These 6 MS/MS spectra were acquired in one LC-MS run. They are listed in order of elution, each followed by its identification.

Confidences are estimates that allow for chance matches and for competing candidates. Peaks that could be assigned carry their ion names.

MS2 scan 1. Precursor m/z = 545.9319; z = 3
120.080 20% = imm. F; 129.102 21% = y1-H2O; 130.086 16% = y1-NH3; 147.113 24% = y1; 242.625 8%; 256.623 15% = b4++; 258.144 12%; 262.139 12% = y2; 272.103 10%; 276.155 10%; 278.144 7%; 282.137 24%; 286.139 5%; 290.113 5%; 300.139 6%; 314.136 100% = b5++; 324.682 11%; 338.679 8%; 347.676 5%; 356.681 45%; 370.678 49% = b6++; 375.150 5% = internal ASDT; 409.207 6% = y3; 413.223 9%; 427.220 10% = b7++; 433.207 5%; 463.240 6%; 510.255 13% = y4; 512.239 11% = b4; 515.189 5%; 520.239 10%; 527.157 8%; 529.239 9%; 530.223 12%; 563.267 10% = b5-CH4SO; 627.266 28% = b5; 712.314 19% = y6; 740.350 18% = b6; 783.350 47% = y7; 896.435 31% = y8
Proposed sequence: RAM(ox)HDIIASDTFDK
ID confidence: 0.98

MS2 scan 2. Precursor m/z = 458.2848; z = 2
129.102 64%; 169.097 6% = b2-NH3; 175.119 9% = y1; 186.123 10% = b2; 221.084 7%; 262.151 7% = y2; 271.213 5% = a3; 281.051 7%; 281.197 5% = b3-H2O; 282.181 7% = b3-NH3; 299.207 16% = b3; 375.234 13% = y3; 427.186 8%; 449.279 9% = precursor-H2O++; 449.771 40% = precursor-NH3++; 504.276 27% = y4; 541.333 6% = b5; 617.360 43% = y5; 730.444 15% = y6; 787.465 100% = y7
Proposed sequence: KGIIELSR
ID confidence: 0.99

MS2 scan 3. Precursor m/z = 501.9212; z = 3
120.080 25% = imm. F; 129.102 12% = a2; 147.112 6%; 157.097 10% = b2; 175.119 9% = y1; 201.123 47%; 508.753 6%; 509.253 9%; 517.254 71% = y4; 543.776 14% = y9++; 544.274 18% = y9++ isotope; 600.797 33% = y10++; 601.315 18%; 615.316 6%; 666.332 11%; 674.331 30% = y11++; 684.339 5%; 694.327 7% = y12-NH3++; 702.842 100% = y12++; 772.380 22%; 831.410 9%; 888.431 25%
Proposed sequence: VGFNANLRDPNMR
ID confidence: 0.99

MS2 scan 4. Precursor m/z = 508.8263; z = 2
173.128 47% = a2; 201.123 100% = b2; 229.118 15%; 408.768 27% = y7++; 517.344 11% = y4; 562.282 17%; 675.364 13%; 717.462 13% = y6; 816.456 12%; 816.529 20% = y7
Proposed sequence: SIVSIKLTR
ID confidence: 0.90

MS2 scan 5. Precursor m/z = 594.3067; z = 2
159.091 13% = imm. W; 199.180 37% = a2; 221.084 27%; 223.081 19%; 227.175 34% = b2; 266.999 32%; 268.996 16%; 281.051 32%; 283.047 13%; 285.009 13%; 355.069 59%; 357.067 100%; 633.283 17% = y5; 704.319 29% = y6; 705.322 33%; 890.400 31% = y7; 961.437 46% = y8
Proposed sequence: LLAWAEEEAR
ID confidence: 0.90

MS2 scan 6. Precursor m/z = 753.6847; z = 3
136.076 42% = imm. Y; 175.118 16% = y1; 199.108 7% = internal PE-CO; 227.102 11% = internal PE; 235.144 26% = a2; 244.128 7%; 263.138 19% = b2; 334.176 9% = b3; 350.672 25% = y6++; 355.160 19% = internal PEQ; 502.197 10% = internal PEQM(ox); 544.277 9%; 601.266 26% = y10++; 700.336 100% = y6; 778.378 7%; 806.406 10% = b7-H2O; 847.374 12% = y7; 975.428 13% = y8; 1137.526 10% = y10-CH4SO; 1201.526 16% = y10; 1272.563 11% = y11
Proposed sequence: YVAFETIYAPEQM(ox)PGQQDR
ID confidence: 0.90

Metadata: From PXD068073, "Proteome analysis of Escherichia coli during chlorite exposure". The material is from Escherichia coli. The protease used was trypsin. The instrument was Orbitrap Astral.